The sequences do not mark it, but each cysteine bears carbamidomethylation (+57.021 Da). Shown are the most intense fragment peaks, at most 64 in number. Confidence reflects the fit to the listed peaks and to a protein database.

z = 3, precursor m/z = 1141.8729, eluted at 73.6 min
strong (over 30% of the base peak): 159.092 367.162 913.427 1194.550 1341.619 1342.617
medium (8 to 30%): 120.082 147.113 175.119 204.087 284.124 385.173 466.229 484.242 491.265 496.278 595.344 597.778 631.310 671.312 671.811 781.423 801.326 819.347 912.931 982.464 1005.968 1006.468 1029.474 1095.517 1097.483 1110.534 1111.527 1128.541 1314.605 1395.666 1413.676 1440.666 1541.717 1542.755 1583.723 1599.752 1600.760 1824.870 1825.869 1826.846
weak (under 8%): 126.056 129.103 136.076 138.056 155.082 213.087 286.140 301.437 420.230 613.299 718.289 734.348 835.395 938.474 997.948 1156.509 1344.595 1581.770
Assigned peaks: 147.113 y1 +K, 420.230 y3 +CI, 491.265 y4 +A, 734.348 y6 +NE, 835.395 y7 +T, 982.464 y8 +F, 1097.483 y9 +D, 1194.550 y10 +P, 597.778 y10++, 1341.619 y11 +F, 671.312 y11++, 1440.666 y12 +V, 1541.717 y13 +T, 1824.870 y16 +PGE, 912.931 y16++, 1005.968 y17++ +W, 718.289 b7, 819.347 b8 +T, 1029.474 b10 +PL, 1128.541 b11 +V, 1314.605 b13 +GE, 1413.676 b14 +V, 1599.752 b15 +W, 129.103 y1-H2O, 801.326 b8-H2O, 1110.534 b11-H2O, 1395.666 b14-H2O, 155.082 internal PG, 213.087 internal PD, 284.124 internal PGE, 286.140 internal VGE, 385.173 internal GETP, 484.242 internal PGETV, 496.278 internal PLVGE, 595.344 internal PLVGEV, 631.310 internal PGETVF, 120.082 Imm-F, 159.092 Imm-W, 671.811 y11++ 13C, 913.427 y16++ 13C, 1006.468 y17++ 13C, 1342.617 y11 13C, 1600.760 b15 13C, 1825.869 y16 13C
Top hit: VTESDGETPLVGEVWPGETVFPDFTNEACIK
ID confidence: 0.99
Precursor mass error: +3.1 ppm | Bond coverage: 18 of 30 | Protein match: Sucrase-isomaltase, intestinal (si, A0AC58HWA7) | Species: Danio rerio | Observed mass: 3422.597 Da | Termini: one end was not made by the enzyme | Stretches of unproven order: V1-E7, P9-L10, G12-E13, P16-E18, N26-E27, C29-I30

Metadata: Derived from Danio rerio. Sample conditions: material: gastrointestinal tract. The protease used was trypsin. The instrument in this experiment was Q Exactive HF; ions were fragmented by HCD.